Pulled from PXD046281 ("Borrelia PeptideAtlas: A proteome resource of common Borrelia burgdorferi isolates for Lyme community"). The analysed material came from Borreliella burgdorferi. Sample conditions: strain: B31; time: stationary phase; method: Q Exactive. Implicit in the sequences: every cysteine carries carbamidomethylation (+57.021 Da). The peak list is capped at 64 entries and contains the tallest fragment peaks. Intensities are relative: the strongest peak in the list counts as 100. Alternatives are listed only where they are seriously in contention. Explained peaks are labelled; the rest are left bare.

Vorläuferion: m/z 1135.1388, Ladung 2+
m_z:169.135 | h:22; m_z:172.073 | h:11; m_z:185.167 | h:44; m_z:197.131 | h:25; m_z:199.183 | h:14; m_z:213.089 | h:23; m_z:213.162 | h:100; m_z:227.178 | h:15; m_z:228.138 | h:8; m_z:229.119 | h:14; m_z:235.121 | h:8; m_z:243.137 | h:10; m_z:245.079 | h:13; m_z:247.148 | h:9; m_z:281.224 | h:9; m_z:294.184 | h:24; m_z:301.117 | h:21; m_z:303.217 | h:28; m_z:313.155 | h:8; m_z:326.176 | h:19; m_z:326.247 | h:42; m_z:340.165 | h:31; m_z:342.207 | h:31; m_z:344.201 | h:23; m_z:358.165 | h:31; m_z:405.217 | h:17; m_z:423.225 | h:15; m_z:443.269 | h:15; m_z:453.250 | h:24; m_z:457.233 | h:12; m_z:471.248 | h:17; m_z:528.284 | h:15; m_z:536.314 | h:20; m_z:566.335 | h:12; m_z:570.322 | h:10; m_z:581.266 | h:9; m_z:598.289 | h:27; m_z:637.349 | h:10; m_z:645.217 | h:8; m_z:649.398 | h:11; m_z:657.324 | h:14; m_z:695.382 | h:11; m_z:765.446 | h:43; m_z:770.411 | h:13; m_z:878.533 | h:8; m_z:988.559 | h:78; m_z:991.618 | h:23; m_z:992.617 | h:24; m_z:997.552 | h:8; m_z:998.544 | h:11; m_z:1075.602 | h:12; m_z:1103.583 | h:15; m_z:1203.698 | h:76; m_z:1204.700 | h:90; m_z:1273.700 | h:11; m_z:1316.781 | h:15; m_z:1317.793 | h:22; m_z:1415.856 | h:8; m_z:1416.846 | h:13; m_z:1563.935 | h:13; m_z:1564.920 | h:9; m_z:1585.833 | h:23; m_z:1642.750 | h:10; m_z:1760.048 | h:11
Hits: no peptide assigned
Precursor neutral mass: 2268.263 Da